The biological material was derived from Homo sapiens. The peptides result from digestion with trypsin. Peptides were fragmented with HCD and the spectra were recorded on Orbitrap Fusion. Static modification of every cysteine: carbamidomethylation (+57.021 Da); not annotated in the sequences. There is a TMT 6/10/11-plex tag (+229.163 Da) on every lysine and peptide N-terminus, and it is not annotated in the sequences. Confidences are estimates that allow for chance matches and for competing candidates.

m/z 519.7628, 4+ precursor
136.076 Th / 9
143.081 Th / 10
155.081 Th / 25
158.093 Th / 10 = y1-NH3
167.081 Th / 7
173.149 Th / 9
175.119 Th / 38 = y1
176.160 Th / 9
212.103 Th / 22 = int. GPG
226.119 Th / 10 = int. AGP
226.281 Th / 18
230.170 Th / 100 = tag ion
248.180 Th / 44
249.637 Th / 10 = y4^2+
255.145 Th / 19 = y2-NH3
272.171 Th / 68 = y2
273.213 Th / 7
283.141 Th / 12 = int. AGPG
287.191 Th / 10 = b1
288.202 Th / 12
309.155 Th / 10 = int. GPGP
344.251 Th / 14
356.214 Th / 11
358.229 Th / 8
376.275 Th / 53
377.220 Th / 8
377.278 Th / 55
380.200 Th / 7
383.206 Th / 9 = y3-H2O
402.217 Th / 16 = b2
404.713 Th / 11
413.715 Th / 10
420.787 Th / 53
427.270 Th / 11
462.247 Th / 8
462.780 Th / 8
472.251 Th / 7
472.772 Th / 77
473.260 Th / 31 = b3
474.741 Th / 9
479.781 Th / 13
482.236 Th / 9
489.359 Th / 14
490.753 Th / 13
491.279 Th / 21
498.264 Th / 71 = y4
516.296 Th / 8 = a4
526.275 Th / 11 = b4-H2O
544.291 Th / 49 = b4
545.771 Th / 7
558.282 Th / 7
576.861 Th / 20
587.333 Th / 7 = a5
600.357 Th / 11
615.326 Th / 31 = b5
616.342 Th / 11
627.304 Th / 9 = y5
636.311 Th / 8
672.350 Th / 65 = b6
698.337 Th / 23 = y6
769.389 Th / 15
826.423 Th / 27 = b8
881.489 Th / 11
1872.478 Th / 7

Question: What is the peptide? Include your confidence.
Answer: GDAAAGPGPGAGAGAAAEPEPR
Reliability: 0.99

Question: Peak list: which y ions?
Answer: y1, y2, y4, y5 and y6.

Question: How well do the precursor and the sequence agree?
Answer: Theoretical m/z = 519.7631, thus error = -0.7 ppm.